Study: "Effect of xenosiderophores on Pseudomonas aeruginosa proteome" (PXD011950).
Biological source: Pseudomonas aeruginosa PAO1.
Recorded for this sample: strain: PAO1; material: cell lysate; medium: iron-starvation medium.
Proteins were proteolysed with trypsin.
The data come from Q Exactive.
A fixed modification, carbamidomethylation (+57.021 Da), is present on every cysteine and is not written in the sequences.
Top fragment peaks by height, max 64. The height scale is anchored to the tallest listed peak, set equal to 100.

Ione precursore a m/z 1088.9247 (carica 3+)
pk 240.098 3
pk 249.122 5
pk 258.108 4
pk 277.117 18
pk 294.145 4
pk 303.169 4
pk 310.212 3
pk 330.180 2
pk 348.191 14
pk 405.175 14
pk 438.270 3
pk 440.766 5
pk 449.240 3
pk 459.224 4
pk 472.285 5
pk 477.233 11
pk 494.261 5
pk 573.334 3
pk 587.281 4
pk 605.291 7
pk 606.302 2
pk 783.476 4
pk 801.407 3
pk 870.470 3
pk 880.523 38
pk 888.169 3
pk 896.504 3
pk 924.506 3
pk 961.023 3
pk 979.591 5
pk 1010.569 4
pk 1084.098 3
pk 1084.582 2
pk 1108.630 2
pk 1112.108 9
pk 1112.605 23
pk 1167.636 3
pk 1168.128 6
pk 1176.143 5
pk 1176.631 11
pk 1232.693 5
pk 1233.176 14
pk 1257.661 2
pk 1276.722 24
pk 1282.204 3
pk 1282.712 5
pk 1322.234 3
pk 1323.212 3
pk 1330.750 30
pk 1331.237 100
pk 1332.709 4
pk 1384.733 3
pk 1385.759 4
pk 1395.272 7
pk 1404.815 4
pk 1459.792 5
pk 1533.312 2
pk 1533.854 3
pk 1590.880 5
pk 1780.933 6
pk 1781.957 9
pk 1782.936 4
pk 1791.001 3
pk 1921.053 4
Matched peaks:
  240.098 internal EQ-H2O
  249.122 internal FE-CO
  258.108 internal EQ
  277.117 internal FE
  310.212 internal PVL
  330.180 b3-H2O
  348.191 b3
  405.175 internal FEQ
  438.270 internal QPVL
  440.766 y8²⁺
  449.240 a4
  459.224 b4-H2O
  472.285 y4
  477.233 b4
  494.261 internal PAEVP
  573.334 y5
  587.281 b5-H2O
  605.291 b5
  783.476 y7
  801.407 b7
  880.523 y8
  979.591 y9
  1108.630 y10
  1112.108 y21²⁺
  1112.605 y21²⁺ iso1
  1167.636 y22-NH3²⁺
  1168.128 y22-NH3²⁺ iso1
  1176.143 y22²⁺
  1232.693 y23²⁺
  1276.722 y12
  1282.204 y24²⁺
  1282.712 y24²⁺ iso1
  1322.234 y25-NH3²⁺
  1330.750 y25²⁺
  1385.759 y26-H2O²⁺
  1404.815 y13
  1533.854 y14
  1590.880 y15
  1791.001 y17
Peptide matches:
1. SLFEQPVLQGFVESLGEKPAEVPPITPVTR (99%)
Mods: none | Calculated mass: 3263.7442 Da | Mass error: +2.5 ppm | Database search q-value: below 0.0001 | Protein's organism: Pseudomonas aeruginosa | Measured neutral mass: 3263.752 Da | Residues whose order the peaks leave open: S1-F3, G10-E13, S14-L15, P19-A20, P24-I25, P27-R30